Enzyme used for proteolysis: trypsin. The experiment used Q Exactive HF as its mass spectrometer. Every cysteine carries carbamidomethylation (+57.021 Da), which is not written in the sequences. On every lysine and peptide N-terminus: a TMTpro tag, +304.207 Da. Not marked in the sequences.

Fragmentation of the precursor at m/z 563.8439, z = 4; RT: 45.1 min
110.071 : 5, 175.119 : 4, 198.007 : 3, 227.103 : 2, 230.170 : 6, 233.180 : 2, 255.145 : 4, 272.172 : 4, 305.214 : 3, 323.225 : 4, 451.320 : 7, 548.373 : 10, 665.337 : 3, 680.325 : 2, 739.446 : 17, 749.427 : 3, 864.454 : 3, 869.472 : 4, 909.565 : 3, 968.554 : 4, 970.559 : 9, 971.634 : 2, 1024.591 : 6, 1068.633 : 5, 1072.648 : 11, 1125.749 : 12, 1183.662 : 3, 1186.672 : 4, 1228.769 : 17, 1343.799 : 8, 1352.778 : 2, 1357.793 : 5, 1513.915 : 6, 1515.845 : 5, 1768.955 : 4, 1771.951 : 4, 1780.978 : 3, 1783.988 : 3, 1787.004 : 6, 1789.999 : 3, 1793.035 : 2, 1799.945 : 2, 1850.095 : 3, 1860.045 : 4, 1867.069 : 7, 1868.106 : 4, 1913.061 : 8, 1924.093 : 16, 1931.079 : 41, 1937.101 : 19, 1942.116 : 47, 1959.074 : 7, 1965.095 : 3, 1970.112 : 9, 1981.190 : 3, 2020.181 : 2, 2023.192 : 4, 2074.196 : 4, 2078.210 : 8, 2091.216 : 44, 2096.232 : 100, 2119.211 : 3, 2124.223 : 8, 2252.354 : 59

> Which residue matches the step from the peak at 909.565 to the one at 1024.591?
They sit 115.026 apart, and that matches aspartate (D) (residue mass 115.027).

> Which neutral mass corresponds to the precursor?
It comes to 2251.346 Da, via (m/z − 1.00728) × 4.

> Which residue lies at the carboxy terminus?
Arginine, symbol R.

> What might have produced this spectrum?
KGN[+0.9840]DGKPGLSLPR (0.98)

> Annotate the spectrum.
2252.354 (prec+), 739.446 (y7+), 1228.769 (y9+), 1343.799 (y10+), 1024.591 (b4+), 1513.915 (b6+), 1515.845 (y12+), 1868.106 (b10+), 272.172 (y2+), 255.145 (y2-NH3+), 175.119 (y1+), 305.214 (tag ion), 909.565 (b3+), 1850.095 (b10-H2O+), 1981.190 (b11+), 749.427 (y12-H2O++)

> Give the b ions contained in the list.
b3, b4, b6, b10 and b11.

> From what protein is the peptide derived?
Cortactin-binding protein 2 (Cttnbp2, Q2IBD4), residues 270 to 282.

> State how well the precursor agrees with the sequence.
The m/z should be 563.8440 in theory, so the error is -0.2 ppm.